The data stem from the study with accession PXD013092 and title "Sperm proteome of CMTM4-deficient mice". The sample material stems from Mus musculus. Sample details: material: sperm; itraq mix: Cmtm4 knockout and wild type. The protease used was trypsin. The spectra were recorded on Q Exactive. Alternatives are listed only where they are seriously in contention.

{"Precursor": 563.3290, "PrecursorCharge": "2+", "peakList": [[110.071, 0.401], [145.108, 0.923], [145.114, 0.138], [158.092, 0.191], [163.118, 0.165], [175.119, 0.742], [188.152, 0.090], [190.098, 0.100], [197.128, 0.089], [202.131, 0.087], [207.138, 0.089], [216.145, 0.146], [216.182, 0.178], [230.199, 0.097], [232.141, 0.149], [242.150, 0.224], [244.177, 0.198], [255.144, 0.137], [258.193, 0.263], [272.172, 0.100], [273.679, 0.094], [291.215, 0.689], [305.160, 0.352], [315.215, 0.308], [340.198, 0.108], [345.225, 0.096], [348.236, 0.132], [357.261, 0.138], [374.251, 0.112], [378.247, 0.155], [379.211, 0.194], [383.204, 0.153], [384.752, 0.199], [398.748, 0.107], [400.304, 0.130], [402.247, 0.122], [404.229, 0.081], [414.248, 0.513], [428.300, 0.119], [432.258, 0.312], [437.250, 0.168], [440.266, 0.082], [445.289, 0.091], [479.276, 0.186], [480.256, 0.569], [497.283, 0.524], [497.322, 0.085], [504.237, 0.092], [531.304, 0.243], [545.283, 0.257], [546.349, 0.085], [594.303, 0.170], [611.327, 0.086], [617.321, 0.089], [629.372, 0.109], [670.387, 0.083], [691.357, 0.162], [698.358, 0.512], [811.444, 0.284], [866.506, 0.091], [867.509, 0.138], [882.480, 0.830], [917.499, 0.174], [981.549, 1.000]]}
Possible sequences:
* [iTRAQ4plex]-VAISNPPQR (almost certain)
Modified residues: an iTRAQ 4-plex tag on the N-terminus; Molecular formula: C46[13C]3H84N15[15N]O14; Matched intensity: 43%; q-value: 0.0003; From protein: Spliceosome associated factor 3, U4/U6 recycling protein (Sart3, Q9JLI8); Protein's organism: Mus musculus; Order not shown by the fragments: P6-Q8
Annotated peaks:
  145.108 tag ion
  158.092 y1-NH3
  175.119 y1
  216.182 a1
  244.177 b1
  315.215 b2
  383.204 y3-NH3
  400.304 a3
  428.300 b3
  479.276 y4-H2O
  480.256 y4-NH3
  497.283 y4
  497.322 b4-H2O
  594.303 y5-NH3
  611.327 y5
  629.372 b5
  698.358 y6
  811.444 y7
  882.480 y8